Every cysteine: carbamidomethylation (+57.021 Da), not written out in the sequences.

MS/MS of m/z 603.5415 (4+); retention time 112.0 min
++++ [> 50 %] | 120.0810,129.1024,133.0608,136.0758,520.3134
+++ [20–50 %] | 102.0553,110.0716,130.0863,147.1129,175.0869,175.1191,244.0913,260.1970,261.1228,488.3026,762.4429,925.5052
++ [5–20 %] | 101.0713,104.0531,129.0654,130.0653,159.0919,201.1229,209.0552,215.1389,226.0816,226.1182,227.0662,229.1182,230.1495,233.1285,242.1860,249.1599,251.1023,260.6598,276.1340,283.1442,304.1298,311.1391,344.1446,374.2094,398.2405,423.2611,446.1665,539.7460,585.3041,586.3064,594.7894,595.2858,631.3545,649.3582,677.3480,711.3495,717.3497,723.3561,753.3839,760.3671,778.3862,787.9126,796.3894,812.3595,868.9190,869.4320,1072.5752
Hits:
1) DQW(+15.99)TKYEEDKFYLEPYLK (very likely)
Modifications: oxidation on W3
Molecular formula: C114H159N23O35
Matched intensity: 68%
Protein match: Cytochrome b-c1 complex subunit 7 (Uqcrb, Q9D855)
Location: 79-96
Precursor neutral mass: 2410.137 Da
What each peak is:
| m/z | ion |
|---|---|
| 147.1129 | y1 +K |
| 260.1970 | y2 +L |
| 423.2611 | y3 +Y |
| 520.3134 | y4 +P |
| 260.6598 | y4^2+ |
| 649.3582 | y5 +E |
| 762.4429 | y6 +L |
| 925.5052 | y7 +Y |
| 1072.5752 | y8 +F |
| 868.9190 | y13^2+ |
| 723.3561 | y16^3+ +W(+15.99)TK |
| 244.0913 | b2 +DQ |
| 446.1665 | b3 +W(+15.99) |
| 129.1024 | y1-H2O |
| 130.0863 | y1-NH3 |
| 242.1860 | y2-H2O |
| 778.3862 | y12-H2O^2+ |
| 226.0816 | b2-H2O |
| 227.0662 | b2-NH3 |
| 230.1495 | int(TK) |
| 233.1285 | int(PY-CO) |
| 261.1228 | int(PY) |
| 276.1340 | int(W(+15.99)T-CO) |
| 283.1442 | int(FY-CO) |
| 304.1298 | int(W(+15.99)T) |
| 311.1391 | int(FY) |
| 374.2094 | int(PYL) |
| 595.2858 | int(W(+15.99)TKY) |
| 101.0713 | Q immonium |
| 102.0553 | E immonium |
| 120.0810 | F immonium |
| 136.0758 | Y immonium |
| 159.0919 | W immonium |

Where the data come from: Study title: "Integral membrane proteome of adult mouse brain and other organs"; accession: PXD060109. The sample was obtained from Mus musculus. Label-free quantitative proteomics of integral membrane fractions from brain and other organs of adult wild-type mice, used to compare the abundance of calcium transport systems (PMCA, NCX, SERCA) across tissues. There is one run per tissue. The peptides come from proteins digested with trypsin.